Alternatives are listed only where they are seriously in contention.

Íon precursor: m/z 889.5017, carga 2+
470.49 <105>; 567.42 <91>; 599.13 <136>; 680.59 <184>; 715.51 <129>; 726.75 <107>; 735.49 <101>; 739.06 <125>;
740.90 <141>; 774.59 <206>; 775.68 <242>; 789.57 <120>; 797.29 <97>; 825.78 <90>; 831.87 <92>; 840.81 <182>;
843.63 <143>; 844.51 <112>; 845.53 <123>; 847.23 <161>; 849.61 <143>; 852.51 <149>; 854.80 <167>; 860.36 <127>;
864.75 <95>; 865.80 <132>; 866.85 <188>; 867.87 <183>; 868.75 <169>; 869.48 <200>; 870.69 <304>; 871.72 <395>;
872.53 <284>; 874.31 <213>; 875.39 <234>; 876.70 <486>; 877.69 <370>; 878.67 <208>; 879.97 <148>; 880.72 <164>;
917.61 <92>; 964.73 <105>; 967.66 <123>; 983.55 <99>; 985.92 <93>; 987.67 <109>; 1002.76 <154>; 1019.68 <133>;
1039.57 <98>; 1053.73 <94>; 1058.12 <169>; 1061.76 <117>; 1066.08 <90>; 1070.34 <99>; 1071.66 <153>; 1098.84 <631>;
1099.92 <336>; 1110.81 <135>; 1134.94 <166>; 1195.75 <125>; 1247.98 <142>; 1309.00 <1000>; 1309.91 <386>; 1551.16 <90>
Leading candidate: KVELPIPVEELPESAK (0.99)
PTMs: none | Formula: C81H136N18O26 | Precursor error: +0.9 ppm | Explained intensity: 34% | Protein: Uncharacterized protein (SELMODRAFT_444278, D8S8M4) | Protein positions: 3153-3168 | Species: Selaginella moellendorffii
Explained peaks: b4 at 470.49; b5 at 567.42; b6 at 680.59; y15(2+) at 825.78; b8 at 876.70; p-18(2+) at 880.72; b9-18 at 987.67; y10 at 1098.84; y10+i at 1099.92; b10 at 1134.94; b11 at 1247.98; y12 at 1309.00; y12+i at 1309.91; y14 at 1551.16

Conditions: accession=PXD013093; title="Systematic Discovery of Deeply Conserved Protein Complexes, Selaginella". The sample comes from Selaginella moellendorffii. The sample: run type: fraction series; material: green tissue; extract: native protein extract, size exclusion chromatography; fraction: SEC fraction 04. Proteins were digested with trypsin. MS used: Orbitrap Fusion Lumos. Fragment m/z values are accurate only to about 0.5.